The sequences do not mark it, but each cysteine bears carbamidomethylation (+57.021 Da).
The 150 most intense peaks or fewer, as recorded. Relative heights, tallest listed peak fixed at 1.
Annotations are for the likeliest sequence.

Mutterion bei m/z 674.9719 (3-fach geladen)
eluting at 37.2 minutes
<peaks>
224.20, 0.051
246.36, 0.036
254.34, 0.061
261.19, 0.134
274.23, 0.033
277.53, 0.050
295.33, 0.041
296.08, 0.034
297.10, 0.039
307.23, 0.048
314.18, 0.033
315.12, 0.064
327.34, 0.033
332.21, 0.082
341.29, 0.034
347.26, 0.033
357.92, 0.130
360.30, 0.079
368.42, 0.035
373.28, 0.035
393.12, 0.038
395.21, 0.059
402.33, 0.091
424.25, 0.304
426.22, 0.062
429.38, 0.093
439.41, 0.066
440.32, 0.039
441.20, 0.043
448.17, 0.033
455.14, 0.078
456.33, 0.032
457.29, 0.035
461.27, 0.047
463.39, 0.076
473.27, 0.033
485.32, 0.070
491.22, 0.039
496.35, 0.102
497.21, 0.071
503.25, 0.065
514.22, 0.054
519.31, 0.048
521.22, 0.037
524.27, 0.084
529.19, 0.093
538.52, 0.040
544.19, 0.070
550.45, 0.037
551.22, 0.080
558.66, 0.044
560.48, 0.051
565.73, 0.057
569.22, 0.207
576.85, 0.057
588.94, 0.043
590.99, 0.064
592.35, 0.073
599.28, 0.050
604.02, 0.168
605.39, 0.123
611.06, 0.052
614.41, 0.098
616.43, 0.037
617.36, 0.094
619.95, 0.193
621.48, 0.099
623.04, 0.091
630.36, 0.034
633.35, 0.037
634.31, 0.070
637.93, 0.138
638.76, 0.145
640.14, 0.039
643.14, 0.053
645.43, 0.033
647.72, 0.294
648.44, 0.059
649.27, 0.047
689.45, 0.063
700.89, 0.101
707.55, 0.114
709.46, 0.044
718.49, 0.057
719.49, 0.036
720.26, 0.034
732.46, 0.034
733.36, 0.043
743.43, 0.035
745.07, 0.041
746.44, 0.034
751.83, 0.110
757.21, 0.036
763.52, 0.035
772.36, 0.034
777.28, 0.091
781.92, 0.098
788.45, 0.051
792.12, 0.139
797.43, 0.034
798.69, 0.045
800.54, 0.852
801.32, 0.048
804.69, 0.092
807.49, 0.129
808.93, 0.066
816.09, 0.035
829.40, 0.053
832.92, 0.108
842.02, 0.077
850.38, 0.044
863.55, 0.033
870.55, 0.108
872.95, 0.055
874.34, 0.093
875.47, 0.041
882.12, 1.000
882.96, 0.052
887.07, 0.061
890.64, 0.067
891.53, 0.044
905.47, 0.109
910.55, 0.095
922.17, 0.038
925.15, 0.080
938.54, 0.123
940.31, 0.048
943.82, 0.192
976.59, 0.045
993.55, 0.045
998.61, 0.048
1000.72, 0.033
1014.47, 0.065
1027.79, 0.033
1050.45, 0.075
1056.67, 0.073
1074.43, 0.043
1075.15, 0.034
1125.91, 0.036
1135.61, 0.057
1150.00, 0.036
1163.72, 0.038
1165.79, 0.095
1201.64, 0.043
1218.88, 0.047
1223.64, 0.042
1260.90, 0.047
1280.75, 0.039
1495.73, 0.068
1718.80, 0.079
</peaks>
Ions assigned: 246.36 = y2; 261.19 = b2; 424.25 = b3; 473.27 = y4; 521.22 = b4; 551.22 = b9++; 560.48 = y5; 751.83 = y13++; 800.54 = y14++; 807.49 = y7; 832.92 = b14++; 882.12 = y15++; 905.47 = y8-NH3; 925.15 = b16++; 938.54 = y16++; 1050.45 = y9; 1165.79 = y10
Possible peptides:
1) M(ox)LYPSHLDQDCSSNIAR	confident
Share of listed intensity explained: 28%
Backbone bonds with an ion: 13 of 16
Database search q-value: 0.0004
Residues the ladder does not order: S5-L7, C11-S12

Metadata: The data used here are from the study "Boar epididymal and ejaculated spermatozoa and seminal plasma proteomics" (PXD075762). The sample originates from Sus scrofa domesticus. Sample details: strain: Pietrain; material: epididymal spermatozoa; health: mature fertile; fraction: gel band 16; extract: SDS extraction, SDS-PAGE in-gel tryptic digest. The protein sample was treated with trypsin for digestion. Acquisition details: instrument LTQ Orbitrap Velos, fragmentation CID. MS2 resolution: low (0.5 m/z tolerance).